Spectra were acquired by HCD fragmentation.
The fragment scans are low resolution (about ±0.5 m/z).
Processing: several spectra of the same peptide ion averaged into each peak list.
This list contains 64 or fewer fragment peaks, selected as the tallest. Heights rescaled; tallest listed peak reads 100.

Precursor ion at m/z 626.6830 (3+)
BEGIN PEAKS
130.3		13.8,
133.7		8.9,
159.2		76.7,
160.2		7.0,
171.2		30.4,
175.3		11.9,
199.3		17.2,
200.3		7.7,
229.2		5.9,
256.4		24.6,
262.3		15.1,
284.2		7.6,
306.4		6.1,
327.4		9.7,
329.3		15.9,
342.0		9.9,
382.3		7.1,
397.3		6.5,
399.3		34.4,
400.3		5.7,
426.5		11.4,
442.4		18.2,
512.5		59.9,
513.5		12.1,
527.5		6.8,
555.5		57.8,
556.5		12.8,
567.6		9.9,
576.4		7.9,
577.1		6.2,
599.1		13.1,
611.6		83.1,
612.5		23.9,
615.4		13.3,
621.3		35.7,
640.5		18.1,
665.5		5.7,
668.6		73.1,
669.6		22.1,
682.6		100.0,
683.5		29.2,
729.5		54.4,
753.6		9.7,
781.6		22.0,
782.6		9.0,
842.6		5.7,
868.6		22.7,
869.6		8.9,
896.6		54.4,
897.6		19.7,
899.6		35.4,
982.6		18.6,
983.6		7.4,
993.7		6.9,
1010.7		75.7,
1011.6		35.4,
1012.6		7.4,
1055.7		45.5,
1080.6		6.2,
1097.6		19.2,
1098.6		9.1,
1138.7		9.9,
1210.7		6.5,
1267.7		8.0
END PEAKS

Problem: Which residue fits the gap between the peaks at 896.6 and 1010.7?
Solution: Here the gap is 114.1, a match for asparagine (N) with its residue mass of 114.0.

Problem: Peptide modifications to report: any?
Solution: No reportable modification.

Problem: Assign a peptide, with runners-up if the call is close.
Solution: RGDILLLDNWAVLHSR, high

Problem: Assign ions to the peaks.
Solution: 159.2 imm W; 175.3 y1; 262.3 y2; 306.4 y5(2+); 329.3 b3; 342.0 y6(2+); 382.3 y3-17; 399.3 y3; 400.3 y3 isotope; 442.4 b4; 512.5 y4; 513.5 y4 isotope; 527.5 a5; 555.5 b5; 556.5 b5 isotope; 599.1 b10(2+); 611.6 y5; 612.5 y5 isotope; 640.5 a6; 665.5 y6-17; 668.6 b6; 669.6 b6 isotope; 682.6 y6; 683.5 y6 isotope; 753.6 a7; 781.6 b7; 782.6 b7 isotope; 868.6 y7; 869.6 y7 isotope; 896.6 b8; 897.6 b8 isotope; 982.6 y8; 983.6 y8 isotope; 993.7 b9-17; 1010.7 b9; 1011.6 b9 isotope; 1080.6 y9-17; 1097.6 y9; 1098.6 y9 isotope; 1210.7 y10; 1267.7 b11